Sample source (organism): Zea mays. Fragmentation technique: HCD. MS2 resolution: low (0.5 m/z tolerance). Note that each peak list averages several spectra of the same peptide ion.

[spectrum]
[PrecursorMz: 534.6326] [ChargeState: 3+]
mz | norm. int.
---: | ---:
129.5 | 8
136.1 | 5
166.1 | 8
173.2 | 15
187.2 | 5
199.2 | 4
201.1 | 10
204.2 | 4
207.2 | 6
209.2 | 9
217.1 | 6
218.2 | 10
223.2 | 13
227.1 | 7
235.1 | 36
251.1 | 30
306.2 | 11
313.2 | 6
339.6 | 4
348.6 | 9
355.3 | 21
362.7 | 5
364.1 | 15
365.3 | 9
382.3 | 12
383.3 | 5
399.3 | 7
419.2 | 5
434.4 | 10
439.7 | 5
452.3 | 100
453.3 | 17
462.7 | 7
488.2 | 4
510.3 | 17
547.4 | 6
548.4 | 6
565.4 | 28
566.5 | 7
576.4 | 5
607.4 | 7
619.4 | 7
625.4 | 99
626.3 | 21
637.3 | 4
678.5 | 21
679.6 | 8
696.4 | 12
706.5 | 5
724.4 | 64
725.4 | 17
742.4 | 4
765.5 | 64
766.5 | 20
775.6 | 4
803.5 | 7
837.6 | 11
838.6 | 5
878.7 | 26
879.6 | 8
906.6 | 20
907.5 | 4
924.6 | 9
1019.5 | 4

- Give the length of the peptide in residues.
  A total of 14 residues.

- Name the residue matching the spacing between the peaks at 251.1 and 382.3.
  The difference is 131.2, which corresponds to methionine (M), residue mass 131.0.

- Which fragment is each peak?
  218.2 → y2+ +AK
355.3 → y3+ +H
452.3 → y4+ +P
565.4 → y5+ +L
678.5 → y6+ +L
765.5 → y7+ +S
878.7 → y8+ +L
251.1 → b2+ +HL
382.3 → b3+ +M
510.3 → b4+ +Q
625.4 → b5+ +D
724.4 → b6+ +V
837.6 → b7+ +L
419.2 → b7++
924.6 → b8+ +S
201.1 → y2-NH3+
434.4 → y4-H2O+
607.4 → b5-H2O+
706.5 → b6-H2O+
223.2 → a2+
696.4 → a6+
453.3 → y4+ isotope
566.5 → y5+ isotope
626.3 → b5+ isotope
679.6 → y6+ isotope
725.4 → b6+ isotope
766.5 → y7+ isotope
838.6 → b7+ isotope
879.6 → y8+ isotope

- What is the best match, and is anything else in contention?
  HLMQDVLSLLPHAK (confident)

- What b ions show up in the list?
  b2, b3, b4, b5, b6, b7 and b8.